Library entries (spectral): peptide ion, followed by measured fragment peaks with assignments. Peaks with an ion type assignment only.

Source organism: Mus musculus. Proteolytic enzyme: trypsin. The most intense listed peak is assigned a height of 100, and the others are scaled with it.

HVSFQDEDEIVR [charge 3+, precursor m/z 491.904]
{101.071, 33} immonium Q
{102.055, 60} immonium E
{110.072, 83} immonium H
{120.081, 99} immonium F
{158.092, 10} y1-NH3
{175.119, 79} y1
{209.140, 48} a2
{217.082, 25} int DE-CO
{227.066, 17} int DE-H2O
{237.134, 96} b2
{245.077, 38} int DE
{257.159, 14} y2-NH3
{274.188, 47} y2
{306.155, 19} b3-H2O
{324.166, 39} b3
{387.272, 63} y3
{443.239, 12} a4
{453.225, 32} b4-H2O
{471.233, 49} b4
{498.302, 19} y4-H2O
{516.314, 79} y4
{599.295, 24} b5
{631.341, 100} y5
{697.290, 11} b6-NH3
{714.320, 35} b6
{742.372, 17} y6-H2O
{760.380, 33} y6
{875.411, 40} y7
Certainty: confident, 99%